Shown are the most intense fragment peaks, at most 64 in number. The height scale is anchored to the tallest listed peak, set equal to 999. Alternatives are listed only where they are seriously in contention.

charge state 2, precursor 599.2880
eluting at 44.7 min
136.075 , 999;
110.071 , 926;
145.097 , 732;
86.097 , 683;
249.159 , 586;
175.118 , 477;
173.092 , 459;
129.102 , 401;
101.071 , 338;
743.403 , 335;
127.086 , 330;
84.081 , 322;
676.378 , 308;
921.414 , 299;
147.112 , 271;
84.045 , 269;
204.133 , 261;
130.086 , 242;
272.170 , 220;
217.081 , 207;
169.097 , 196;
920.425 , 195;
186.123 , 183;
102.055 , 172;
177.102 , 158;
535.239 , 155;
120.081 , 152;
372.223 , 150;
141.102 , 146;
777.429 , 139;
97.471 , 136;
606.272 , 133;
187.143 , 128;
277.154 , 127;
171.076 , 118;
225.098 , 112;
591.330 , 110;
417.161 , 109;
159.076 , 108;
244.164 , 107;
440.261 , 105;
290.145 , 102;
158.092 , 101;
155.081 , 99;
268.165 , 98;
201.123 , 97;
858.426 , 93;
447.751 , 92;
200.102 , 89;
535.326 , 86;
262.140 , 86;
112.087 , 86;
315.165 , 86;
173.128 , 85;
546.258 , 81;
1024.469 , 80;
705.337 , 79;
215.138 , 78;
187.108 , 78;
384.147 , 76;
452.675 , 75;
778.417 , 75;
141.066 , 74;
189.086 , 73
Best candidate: YLSEVASGEN[+0.9840]K, probability 85%
Chemical formula: C51H80N12O21
Mass error: +4.5 ppm
Matched intensity: 36%
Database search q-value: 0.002
Protein: 14-3-3 protein beta/alpha (Ywhab, Q9CQV8)
Position in protein: 130-140
Order taken from the database: Y1-L2, S3-E4, S7-E9
Explained peaks:
136.075 , 999 = imm. Y;
110.071 , 926 = n/a;
145.097 , 732 = n/a;
86.097 , 683 = imm. L/I;
249.159 , 586 = a2;
175.118 , 477 = n/a;
173.092 , 459 = n/a;
129.102 , 401 = y1-H2O;
101.071 , 338 = n/a;
743.403 , 335 = n/a;
127.086 , 330 = n/a;
84.081 , 322 = imm. K-NH3;
676.378 , 308 = n/a;
921.414 , 299 = y9;
147.112 , 271 = y1;
84.045 , 269 = imm. E-H2O;
204.133 , 261 = n/a;
130.086 , 242 = y1-NH3;
272.170 , 220 = n/a;
217.081 , 207 = n/a;
169.097 , 196 = n/a;
920.425 , 195 = n/a;
186.123 , 183 = n/a;
102.055 , 172 = imm. E;
177.102 , 158 = n/a;
535.239 , 155 = y5;
120.081 , 152 = n/a;
372.223 , 150 = n/a;
141.102 , 146 = n/a;
777.429 , 139 = n/a;
97.471 , 136 = n/a;
606.272 , 133 = y6;
187.143 , 128 = n/a;
277.154 , 127 = b2;
171.076 , 118 = n/a;
225.098 , 112 = n/a;
591.330 , 110 = n/a;
417.161 , 109 = n/a;
159.076 , 108 = n/a;
244.164 , 107 = n/a;
440.261 , 105 = n/a;
290.145 , 102 = n/a;
158.092 , 101 = n/a;
155.081 , 99 = n/a;
268.165 , 98 = n/a;
201.123 , 97 = n/a;
858.426 , 93 = n/a;
447.751 , 92 = n/a;
200.102 , 89 = n/a;
535.326 , 86 = n/a;
262.140 , 86 = y2;
112.087 , 86 = n/a;
315.165 , 86 = internal VASG;
173.128 , 85 = n/a;
546.258 , 81 = n/a;
1024.469 , 80 = n/a;
705.337 , 79 = y7;
215.138 , 78 = n/a;
187.108 , 78 = n/a;
384.147 , 76 = n/a;
452.675 , 75 = n/a;
778.417 , 75 = n/a;
141.066 , 74 = n/a;
189.086 , 73 = n/a

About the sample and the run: Origin (species): Mus musculus. Recorded for this sample: genotype: wild type. Peptides were generated by digestion with trypsin. Precursors were fragmented using HCD; instrument: Q Exactive Plus.